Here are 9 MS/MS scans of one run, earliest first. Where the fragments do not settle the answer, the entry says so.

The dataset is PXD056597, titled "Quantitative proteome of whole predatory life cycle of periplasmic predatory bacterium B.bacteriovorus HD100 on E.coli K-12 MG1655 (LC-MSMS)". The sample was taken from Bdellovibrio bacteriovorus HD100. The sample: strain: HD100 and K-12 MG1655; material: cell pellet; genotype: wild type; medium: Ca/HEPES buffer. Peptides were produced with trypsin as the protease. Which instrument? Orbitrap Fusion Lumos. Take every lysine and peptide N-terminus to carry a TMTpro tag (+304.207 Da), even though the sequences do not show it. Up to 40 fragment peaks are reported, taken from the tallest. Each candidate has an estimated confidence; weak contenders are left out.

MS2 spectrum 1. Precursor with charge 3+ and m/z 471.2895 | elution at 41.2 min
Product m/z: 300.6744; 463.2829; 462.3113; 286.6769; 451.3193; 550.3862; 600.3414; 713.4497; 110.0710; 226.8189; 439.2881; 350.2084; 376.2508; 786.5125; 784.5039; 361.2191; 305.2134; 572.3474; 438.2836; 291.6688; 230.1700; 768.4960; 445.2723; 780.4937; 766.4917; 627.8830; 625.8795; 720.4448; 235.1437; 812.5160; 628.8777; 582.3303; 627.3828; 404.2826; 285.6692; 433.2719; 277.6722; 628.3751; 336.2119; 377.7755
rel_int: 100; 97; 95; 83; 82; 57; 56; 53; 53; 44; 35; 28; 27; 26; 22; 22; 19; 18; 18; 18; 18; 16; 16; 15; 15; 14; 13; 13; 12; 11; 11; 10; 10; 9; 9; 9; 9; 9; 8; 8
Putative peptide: ASHVYVK
Match probability: 0.99
Other contenders: none in contention
Assigned peaks: 110.0710 H immonium, 291.6688 b3-H2O++, 300.6744 b3++, 305.2134 whole tag, 350.2084 b4++, 376.2508 b1+, 445.2723 b2-H2O+, 451.3193 y1+, 463.2829 b2+, 550.3862 y2+, 572.3474 a3+, 582.3303 b3-H2O+, 600.3414 b3+, 713.4497 y3+, 812.5160 y4+

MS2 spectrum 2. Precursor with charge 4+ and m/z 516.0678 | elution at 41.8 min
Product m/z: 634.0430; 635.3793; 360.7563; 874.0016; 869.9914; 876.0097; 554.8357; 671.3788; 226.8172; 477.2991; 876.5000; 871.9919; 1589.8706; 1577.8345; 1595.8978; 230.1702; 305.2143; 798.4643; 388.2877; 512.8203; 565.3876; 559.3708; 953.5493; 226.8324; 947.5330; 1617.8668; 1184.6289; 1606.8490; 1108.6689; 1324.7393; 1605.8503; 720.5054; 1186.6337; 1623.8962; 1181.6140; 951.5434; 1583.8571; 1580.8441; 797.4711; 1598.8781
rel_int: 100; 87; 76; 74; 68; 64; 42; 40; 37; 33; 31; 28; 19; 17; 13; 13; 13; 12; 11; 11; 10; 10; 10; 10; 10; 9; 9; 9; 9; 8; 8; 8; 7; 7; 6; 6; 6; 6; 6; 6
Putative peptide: KTDATTDLKR
Match probability: 0.90
Other contenders: none in contention
Assigned peaks: 305.2143 whole tag, 360.7563 y3++, 477.2991 b3++, 512.8203 b4++, 554.8357 y7++, 671.3788 b7++, 720.5054 y3+, 1108.6689 y7+, 1324.7393 y9+

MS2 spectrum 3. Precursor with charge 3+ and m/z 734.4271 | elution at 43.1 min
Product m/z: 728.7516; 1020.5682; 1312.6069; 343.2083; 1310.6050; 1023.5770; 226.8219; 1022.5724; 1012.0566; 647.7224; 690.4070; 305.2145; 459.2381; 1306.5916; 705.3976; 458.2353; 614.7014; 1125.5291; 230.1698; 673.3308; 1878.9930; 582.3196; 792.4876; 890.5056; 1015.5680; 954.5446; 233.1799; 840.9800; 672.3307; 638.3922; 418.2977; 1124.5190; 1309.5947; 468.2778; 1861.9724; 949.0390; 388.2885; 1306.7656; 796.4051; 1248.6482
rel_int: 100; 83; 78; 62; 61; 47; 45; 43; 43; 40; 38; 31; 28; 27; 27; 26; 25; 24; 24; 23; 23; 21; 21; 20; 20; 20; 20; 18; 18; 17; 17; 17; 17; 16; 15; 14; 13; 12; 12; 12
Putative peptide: LKNSNEDKVQN
Match probability: 0.60
Other contenders: none in contention
Assigned peaks: 305.2145 whole tag, 418.2977 b1+, 705.3976 b7++, 728.7516 p-NH3+++, 792.4876 y4+, 890.5056 y5-NH3+

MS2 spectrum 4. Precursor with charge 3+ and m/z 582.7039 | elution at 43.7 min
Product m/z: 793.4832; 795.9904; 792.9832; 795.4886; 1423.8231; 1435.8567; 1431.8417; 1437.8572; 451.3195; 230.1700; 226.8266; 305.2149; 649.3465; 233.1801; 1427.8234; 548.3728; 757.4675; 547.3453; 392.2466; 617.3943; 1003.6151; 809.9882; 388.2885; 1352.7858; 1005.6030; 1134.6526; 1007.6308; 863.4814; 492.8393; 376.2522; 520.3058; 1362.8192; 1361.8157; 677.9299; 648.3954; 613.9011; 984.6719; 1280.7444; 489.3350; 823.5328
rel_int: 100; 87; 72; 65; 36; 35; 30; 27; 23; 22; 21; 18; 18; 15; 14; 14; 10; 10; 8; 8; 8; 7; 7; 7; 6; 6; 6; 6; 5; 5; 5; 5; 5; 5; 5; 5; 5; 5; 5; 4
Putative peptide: SQELTKK
Match probability: 0.90
Other contenders: none in contention
Assigned peaks: 305.2149 whole tag, 392.2466 b1+, 451.3195 y1+, 492.8393 y3++, 520.3058 b2+, 613.9011 y5++, 648.3954 b6++, 649.3465 b3+, 677.9299 y6++, 863.4814 b5+, 984.6719 y3+

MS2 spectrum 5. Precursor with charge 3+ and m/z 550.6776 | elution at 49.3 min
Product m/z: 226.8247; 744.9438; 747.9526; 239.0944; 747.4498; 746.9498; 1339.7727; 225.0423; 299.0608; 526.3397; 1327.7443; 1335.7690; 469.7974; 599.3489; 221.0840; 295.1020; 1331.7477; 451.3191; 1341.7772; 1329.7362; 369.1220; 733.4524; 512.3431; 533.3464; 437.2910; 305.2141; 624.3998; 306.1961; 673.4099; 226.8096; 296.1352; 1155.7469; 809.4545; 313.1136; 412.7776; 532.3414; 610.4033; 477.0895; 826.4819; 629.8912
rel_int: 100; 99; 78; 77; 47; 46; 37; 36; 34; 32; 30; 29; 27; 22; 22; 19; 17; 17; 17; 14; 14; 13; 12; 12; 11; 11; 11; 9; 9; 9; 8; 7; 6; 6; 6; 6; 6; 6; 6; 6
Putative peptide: SKNLPVVER
Match probability: 0.90
Other contenders: none in contention
Assigned peaks: 305.2141 whole tag, 412.7776 b2++, 469.7974 b3++, 526.3397 b4++, 599.3489 y5+, 624.3998 b6++, 629.8912 y8++, 809.4545 y7-NH3+, 826.4819 y7+

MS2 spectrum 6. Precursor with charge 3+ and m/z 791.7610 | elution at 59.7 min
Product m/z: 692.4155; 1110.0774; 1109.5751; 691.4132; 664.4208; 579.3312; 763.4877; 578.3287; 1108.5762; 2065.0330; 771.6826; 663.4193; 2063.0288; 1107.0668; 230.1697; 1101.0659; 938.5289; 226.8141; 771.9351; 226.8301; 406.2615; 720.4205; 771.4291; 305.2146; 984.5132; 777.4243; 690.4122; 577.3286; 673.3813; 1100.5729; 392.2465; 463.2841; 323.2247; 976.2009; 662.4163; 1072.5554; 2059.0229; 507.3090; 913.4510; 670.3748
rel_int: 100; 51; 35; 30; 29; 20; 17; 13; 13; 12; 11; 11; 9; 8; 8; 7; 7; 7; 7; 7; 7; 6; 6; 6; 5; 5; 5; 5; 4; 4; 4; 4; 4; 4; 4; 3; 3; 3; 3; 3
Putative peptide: TTYTQEKNVYSAFGR
Match probability: 0.90
Other contenders: none in contention
Assigned peaks: 305.2146 whole tag, 406.2615 b1+, 507.3090 b2+, 670.3748 b3+, 673.3813 y9++, 771.4291 b4+, 913.4510 y8+, 984.5132 y14++

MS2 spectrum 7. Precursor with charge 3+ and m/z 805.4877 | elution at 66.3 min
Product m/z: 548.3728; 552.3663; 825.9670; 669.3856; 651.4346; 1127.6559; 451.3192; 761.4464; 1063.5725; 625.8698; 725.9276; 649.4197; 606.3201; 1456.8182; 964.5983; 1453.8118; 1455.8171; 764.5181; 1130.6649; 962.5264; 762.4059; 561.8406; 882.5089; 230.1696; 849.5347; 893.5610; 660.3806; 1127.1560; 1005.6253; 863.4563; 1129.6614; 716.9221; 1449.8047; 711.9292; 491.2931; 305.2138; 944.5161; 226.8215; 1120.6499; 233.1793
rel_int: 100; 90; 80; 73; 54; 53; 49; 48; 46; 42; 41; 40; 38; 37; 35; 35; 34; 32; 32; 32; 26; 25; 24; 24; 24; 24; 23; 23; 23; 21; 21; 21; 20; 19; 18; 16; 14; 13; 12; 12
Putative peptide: KEAGQQSIAELVTK
Match probability: 0.99
Other contenders: none in contention
Assigned peaks: 305.2138 whole tag, 451.3192 y1+, 552.3663 y2+, 561.8406 b5++, 625.8698 b6++, 651.4346 y3+, 660.3806 b7-H2O++, 669.3856 b7++, 716.9221 b8-H2O++, 725.9276 b8++, 761.4464 b9++, 764.5181 y4+, 825.9670 b10++, 849.5347 b2-NH3+, 882.5089 b11++, 893.5610 y5+, 964.5983 y6+

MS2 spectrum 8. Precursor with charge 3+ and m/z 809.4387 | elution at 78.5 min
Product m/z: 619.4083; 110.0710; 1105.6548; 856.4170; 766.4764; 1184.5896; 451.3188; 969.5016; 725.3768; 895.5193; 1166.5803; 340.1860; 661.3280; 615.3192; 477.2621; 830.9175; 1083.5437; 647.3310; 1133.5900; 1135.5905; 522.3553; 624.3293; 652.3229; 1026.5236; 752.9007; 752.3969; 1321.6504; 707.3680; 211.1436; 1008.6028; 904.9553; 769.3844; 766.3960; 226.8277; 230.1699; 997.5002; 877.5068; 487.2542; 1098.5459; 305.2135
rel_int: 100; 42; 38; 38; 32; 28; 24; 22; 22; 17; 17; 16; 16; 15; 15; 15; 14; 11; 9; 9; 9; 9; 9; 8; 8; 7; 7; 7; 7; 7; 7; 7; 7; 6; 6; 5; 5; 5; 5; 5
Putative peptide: GDFTMIGGTHPIEFPAK
Match probability: 0.99
Other contenders: none in contention
Assigned peaks: 110.0710 H immonium, 211.1436 internal PI, 305.2135 whole tag, 340.1860 internal PIE, 451.3188 y1+, 477.2621 b2+, 487.2542 internal PIEF, 522.3553 y2+, 619.4083 y3+, 624.3293 b3+, 652.3229 b10-H2O++, 661.3280 b10++, 707.3680 b4-H2O+, 725.3768 b4+, 766.3960 b12++, 766.4764 y4+, 830.9175 b13++, 856.4170 b5+, 877.5068 y5-H2O+, 895.5193 y5+, 969.5016 b6+, 1008.6028 y6+, 1026.5236 b7+, 1083.5437 b8+, 1105.6548 y7+, 1166.5803 b9-H2O+, 1184.5896 b9+, 1321.6504 b10+

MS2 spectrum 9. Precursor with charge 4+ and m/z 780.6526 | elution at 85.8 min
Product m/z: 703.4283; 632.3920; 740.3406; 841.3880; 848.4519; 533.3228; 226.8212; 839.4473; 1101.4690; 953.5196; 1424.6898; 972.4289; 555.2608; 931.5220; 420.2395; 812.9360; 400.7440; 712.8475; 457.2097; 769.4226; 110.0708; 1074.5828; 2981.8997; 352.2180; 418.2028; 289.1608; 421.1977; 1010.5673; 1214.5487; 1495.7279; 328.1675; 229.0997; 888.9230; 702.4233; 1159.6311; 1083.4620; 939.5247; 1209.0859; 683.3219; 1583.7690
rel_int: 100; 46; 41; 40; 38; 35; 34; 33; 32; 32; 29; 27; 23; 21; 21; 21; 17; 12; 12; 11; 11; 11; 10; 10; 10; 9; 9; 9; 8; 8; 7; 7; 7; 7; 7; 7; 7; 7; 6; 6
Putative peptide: DIVAPMVELAGHSAPLIEMTGQHENR
Match probability: 0.99
Other contenders: none in contention
Assigned peaks: 110.0708 H immonium, 229.0997 internal PM, 289.1608 y2+, 328.1675 internal PMV, 418.2028 y3+, 420.2395 b1+, 421.1977 y7++, 457.2097 internal PMVE, 533.3228 b2+, 555.2608 y4+, 632.3920 b3+, 683.3219 y5+, 703.4283 b4+, 712.8475 y12++, 740.3406 y6+, 769.4226 b12++, 812.9360 b13++, 839.4473 b14-H2O++, 841.3880 y7+, 848.4519 b14++, 888.9230 y16++, 931.5220 b6+, 953.5196 b16++, 972.4289 y8+, 1074.5828 b18++, 1083.4620 y9-H2O+, 1101.4690 y9+, 1159.6311 b8+, 1209.0859 y22++, 1214.5487 y10+, 1424.6898 y12+, 1495.7279 y13+